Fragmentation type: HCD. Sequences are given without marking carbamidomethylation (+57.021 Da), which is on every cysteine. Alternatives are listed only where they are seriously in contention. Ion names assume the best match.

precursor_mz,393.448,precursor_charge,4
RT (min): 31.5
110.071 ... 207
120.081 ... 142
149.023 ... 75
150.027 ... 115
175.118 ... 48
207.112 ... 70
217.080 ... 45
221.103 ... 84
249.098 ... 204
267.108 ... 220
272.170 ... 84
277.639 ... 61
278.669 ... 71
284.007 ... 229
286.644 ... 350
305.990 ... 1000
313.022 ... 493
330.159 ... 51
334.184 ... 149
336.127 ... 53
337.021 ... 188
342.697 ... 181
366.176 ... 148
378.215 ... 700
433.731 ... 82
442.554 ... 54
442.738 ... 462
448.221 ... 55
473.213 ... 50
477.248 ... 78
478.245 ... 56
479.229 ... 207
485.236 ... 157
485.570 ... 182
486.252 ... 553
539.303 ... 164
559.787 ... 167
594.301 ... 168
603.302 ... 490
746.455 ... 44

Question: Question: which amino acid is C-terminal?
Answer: Arginine, i.e. R.

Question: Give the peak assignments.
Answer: y1 (175.118), y2 (272.170), y5 2+ (278.669), y6 2+ (342.697), y7 2+ (378.215), y8 2+ (442.738), y9 2+ (486.252), y10 2+ (559.787), y11 2+ (603.302), y12 3+ (448.221), b3 (366.176), y5-NH3 (539.303), y6-NH3 2+ (334.184), y8-H2O 2+ (433.731), y9-H2O 2+ (477.248), y11-H2O 2+ (594.301), SE internal (217.080), EH-H2O internal (249.098), EH internal (267.108), imm. H (110.071), imm. F (120.081)

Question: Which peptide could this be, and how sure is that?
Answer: VEHSFSEAQGARPR
Probability correct: 99%

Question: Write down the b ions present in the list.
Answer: b3.

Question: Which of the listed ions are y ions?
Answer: y1, y2, y5, y6, y7, y8, y9, y10, y11 and y12.